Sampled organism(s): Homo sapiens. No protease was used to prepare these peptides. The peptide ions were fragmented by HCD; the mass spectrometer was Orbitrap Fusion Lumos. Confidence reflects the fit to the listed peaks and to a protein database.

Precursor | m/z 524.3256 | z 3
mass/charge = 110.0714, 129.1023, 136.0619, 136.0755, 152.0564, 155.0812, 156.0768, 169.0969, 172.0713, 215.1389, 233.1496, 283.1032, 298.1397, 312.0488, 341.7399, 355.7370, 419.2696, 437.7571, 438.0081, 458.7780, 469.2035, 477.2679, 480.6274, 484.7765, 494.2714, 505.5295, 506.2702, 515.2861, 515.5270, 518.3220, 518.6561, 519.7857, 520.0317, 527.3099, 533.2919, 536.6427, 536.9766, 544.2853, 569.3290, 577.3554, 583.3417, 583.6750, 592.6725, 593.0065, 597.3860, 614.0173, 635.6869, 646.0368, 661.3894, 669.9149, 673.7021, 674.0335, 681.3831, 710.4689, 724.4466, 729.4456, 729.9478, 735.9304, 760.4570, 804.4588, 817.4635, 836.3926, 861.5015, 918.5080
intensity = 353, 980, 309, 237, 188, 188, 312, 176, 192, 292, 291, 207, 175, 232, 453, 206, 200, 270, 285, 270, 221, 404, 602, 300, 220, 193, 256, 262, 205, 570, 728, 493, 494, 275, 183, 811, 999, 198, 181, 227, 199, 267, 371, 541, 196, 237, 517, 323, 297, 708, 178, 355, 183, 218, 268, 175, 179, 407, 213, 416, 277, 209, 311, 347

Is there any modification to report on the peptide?
No modifications to list.

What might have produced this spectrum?
1) VGRKGVITVKDGKTL, almost certain

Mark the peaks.
129.10 -> a2, 215.14 -> y2-H2O, 233.15 -> y2, 355.74 -> b7 2+, 515.29 -> y5-H2O, 518.32 -> precursor-H2O 3+, 518.66 -> precursor-NH3 3+, 533.29 -> y5, 577.36 -> b11 2+, 597.39 -> b6, 661.39 -> y6, 669.91 -> b13 2+, 710.47 -> b7, 760.46 -> y7, 861.50 -> y8